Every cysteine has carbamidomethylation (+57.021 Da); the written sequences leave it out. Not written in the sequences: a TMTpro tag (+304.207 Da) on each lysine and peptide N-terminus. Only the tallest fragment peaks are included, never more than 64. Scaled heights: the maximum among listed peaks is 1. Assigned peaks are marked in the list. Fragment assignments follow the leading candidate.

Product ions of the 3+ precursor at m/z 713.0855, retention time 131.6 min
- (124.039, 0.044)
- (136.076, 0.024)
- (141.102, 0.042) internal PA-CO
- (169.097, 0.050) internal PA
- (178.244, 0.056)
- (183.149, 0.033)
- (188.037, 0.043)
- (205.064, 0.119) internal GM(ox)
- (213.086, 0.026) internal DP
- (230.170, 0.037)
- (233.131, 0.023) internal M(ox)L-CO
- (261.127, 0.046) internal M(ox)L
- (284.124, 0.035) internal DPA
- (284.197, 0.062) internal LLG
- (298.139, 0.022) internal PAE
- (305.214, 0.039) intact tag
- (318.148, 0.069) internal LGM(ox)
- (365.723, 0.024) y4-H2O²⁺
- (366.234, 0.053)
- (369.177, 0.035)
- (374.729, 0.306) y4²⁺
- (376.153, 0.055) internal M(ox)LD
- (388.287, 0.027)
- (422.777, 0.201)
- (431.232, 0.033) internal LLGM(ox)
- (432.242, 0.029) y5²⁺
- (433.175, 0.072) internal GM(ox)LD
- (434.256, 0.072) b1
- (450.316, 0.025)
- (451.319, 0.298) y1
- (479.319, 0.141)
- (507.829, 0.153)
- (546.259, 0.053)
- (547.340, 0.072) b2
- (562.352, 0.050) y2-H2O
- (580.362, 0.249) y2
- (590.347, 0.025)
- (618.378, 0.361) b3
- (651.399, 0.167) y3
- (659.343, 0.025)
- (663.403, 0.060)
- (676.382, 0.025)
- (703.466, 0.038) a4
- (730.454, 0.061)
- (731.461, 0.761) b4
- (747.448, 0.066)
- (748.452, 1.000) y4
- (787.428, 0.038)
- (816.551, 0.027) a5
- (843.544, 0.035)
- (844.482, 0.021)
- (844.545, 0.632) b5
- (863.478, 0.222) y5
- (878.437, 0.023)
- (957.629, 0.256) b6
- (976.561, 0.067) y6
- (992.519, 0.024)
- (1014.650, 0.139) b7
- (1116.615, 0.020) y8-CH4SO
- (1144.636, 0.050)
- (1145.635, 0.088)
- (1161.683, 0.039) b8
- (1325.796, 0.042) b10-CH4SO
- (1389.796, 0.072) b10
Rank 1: ELAILLGM(ox)LDPAEK
How sure: 99%
PTMs: oxidation on M8; Calculated mass: 2136.2361 Da; Protein match: Peroxiredoxin-6 (PRDX6, P30041); Species: Homo sapiens; Precursor neutral mass: 2136.235 Da; Order not fixed by the main ion series: none

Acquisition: Origin (species): Homo sapiens. The study asks how threonine and the tRNA t6A-modifying enzyme YRDC support elevated translation in glioblastoma stem cells. Proteomes of patient-derived glioblastoma stem cells grown in control or threonine-altered medium were compared using multiplexed TMTpro labelling. enzyme=trypsin. Fragmentation: HCD; instrument: Orbitrap Fusion Lumos.